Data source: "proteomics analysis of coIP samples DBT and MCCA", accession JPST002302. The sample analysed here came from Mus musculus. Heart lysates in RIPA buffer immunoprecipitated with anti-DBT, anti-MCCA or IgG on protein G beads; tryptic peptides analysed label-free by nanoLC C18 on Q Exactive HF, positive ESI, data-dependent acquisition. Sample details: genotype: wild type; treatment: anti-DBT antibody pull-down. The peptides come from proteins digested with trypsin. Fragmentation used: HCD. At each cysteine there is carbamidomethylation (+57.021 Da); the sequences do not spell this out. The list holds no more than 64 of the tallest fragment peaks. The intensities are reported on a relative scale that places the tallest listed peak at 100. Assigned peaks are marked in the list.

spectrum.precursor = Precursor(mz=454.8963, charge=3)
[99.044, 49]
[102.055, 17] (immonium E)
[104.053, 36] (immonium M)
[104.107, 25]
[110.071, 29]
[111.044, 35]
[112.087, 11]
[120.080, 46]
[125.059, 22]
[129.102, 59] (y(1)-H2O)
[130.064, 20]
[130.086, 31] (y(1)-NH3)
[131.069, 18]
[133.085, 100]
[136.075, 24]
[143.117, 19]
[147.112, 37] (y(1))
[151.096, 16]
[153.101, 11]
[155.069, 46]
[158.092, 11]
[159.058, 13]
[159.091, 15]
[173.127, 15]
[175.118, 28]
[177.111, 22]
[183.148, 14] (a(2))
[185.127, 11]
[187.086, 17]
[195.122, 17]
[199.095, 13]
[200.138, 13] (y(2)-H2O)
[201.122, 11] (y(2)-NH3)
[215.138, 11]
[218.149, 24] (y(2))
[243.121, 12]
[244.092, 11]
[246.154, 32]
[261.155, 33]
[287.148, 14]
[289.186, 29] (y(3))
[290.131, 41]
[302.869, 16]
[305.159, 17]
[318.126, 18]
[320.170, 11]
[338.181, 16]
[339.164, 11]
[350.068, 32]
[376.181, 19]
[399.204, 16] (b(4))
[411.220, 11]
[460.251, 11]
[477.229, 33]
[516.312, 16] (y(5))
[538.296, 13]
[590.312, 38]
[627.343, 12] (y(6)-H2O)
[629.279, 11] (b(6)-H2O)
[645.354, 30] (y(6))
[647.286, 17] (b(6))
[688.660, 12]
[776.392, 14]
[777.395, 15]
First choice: LPMGM[Oxidation]TAENLAAK (70%); LPM[Oxidation]GMTAENLAAK (30%)
Positional isomers that this scan does not fully resolve.
Source protein: 3-ketoacyl-CoA thiolase, mitochondrial (Acaa2, Q8BWT1); Residues: 159-171; Organism: Mus musculus